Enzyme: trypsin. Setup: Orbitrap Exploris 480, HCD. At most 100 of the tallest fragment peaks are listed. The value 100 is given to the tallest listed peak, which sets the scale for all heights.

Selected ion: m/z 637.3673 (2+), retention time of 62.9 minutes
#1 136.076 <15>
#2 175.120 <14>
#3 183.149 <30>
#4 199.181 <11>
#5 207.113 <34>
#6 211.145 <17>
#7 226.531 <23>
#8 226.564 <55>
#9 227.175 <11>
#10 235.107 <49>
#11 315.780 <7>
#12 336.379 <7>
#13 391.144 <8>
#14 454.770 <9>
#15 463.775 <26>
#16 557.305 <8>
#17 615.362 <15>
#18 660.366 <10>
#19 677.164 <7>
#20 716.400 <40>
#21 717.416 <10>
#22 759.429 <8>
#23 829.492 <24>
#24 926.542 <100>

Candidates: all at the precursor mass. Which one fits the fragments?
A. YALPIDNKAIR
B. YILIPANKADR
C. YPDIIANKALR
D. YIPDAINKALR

Choice A (YALPIDNKAIR).

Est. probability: 99%
Interpreted peaks: Y immonium 136.08, y1 175.12, int LP-CO 183.15, a2 207.11, int LP 211.15, b2 235.11, y8-H2O++ 454.77, y8++ 463.78, y6 716.40, y7 829.49, y8 926.54